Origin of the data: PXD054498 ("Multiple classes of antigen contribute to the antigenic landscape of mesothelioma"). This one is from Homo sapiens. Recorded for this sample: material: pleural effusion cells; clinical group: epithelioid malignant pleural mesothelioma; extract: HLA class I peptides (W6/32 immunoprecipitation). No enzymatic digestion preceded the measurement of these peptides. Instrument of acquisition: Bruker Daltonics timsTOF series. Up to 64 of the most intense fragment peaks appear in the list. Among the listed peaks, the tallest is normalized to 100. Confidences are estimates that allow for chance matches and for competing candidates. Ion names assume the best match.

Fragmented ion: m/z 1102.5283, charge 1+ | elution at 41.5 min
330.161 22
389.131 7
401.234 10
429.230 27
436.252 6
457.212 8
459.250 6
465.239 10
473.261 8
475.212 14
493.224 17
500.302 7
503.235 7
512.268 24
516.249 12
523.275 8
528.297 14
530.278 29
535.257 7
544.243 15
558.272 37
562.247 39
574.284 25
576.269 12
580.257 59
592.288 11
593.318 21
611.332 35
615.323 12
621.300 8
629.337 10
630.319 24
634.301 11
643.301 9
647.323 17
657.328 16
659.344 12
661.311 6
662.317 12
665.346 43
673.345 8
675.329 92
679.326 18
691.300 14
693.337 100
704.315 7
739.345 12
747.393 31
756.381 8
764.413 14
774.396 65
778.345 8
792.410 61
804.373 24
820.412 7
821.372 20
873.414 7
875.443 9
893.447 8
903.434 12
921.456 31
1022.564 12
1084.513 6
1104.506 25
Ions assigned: 523.275 y(4), 739.345 y(6) +TD, 465.239 b(4), 580.257 b(5) +D, 693.337 b(6) +L, 792.410 b(7) +V, 921.456 b(8) +E, 820.412 y(7)-H2O, 562.247 b(5)-H2O, 675.329 b(6)-H2O, 774.396 b(7)-H2O, 903.434 b(8)-H2O, 665.346 a(6), 764.413 a(7), 893.447 a(8), 1084.513 prec-H2O, 330.161 int TDL, 429.230 int VTDL
Peptide: YTVTDLVEY [0.98]
Calculated mass: 1101.5230 Da
Mass error: -1.8 ppm
Matched intensity: 48%
Bonds covered: 6 of 8
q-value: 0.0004
Source protein: Dolichyl-diphosphooligosaccharide--protein glycosyltransferase 48 kDa subunit (DDOST, P39656)
Protein's organism: Homo sapiens